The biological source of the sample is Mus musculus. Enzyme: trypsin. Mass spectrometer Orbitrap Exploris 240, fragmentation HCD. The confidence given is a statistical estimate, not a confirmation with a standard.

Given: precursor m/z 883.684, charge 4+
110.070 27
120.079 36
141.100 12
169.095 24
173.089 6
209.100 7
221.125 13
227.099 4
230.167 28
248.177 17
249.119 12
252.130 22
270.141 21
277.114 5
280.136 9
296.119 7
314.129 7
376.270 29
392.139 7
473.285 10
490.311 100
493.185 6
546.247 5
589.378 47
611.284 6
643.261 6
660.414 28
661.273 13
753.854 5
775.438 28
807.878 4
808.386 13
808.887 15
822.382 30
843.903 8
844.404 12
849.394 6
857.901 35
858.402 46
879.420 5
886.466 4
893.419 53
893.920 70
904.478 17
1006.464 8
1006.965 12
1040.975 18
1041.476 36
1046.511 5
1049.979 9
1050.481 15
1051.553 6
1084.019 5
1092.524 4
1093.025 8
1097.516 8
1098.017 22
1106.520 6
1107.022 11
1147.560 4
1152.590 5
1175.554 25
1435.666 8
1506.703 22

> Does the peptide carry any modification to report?
Yes: a TMT 6/10/11-plex tag on the N-terminus and a TMT 6/10/11-plex tag on K29.

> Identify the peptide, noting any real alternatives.
[TMT6plex]-TASIDSNQEPYAHAAPESIPATFEDAVNK[TMT6plex], 0.99

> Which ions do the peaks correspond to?
ion	m/z
imm(H)	110.070
imm(F)	120.079
internal-AP-CO	141.100
internal-AP	169.095
internal-AT	173.089
internal-AH	209.100
internal-TF-CO	221.125
internal-EP	227.099
tag ion	230.167
internal-TF	249.119
internal-PAT-H2O	252.130
internal-PAT	270.141
internal-FE	277.114
internal-AHA	280.136
internal-PES-H2O	296.119
internal-PES	314.129
y1	376.270
internal-FED	392.139
y2-NH3	473.285
y2	490.311
internal-TFED	493.185
internal-PATFE	546.247
y3	589.378
internal-PYAHAA	611.284
y4	660.414
internal-PATFED	661.273
y5	775.438
b13++	822.382
b14-NH3++	849.394
b14++	857.901
b14++ isotope	858.402
precursor-NH3++++	879.420
y6-H2O	886.466
b15++	893.419
b15++ isotope	893.920
y6	904.478
b17++	1006.464
b17++ isotope	1006.965
b18-H2O++	1040.975
b18-NH3++	1041.476
b8	1046.511
b18++	1049.979
b18++ isotope	1050.481
y7	1051.553
b19-H2O++	1097.516
b19-NH3++	1098.017
b19++	1106.520
b19++ isotope	1107.022
a9	1147.560
y8	1152.590
b9	1175.554
b11	1435.666
b12	1506.703